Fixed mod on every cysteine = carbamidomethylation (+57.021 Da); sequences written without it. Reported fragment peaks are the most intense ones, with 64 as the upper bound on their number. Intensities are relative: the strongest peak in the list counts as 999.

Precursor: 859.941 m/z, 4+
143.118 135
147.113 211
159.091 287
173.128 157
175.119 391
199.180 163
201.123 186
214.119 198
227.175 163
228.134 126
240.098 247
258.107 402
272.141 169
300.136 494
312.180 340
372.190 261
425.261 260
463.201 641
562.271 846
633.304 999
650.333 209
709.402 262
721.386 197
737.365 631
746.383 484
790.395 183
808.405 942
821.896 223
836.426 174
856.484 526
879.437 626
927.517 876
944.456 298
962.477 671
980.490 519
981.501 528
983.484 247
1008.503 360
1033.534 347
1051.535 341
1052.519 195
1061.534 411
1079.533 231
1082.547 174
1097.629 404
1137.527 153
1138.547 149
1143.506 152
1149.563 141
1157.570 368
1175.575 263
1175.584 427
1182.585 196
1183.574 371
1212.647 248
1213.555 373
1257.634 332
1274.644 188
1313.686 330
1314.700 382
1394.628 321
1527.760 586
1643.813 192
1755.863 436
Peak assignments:
| m/z | ion |
|---|---|
| 175.119 | y(1) +R |
| 312.180 | y(2) +H |
| 425.261 | y(3) +L |
| 709.402 | y(6) +NAV |
| 856.484 | y(7) +F |
| 927.517 | y(8) +A |
| 1097.629 | y(10) +GL |
| 1212.647 | y(11) +D |
| 1313.686 | y(12) +T |
| 962.477 | b(8) |
| 1061.534 | b(9) +V |
| 1175.584 | b(10) +N |
| 1274.644 | b(11) +V |
| 944.456 | b(8)-H2O |
| 1157.570 | b(10)-H2O |
| 1257.634 | b(11)-NH3 |
| 159.091 | imm. W |
| 1314.700 | y(12) isotope |
Interpretation: QTTRPYSQVNVLNFTTSWTDGLAFNAVLHR [0.90]
Modifications: none
Calculated monoisotopic mass: 3435.7324 Da
Matched intensity: 31%
Species: Homo sapiens
Residues whose order the peaks leave open: Q1-Q8, L12-W18, G21-L22, N25-V27

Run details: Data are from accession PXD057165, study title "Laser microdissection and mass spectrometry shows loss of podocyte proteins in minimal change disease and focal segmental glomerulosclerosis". The sample material stems from Homo sapiens. FFPE kidney sections on PEN slides, deparaffinized; glomeruli laser-microdissected; proteins extracted by heating at 98°C in Tris/zwittergent, reduced with TCEP, alkylated with iodoacetamide, digested with trypsin/LysC; label-free LC-MS/MS on Q Exactive. The sample: material: kidney glomeruli (laser-microdissected, FFPE biopsy); clinical group: membranous nephropathy. Peptides were generated by digestion with trypsin. The peptides were measured on Q Exactive.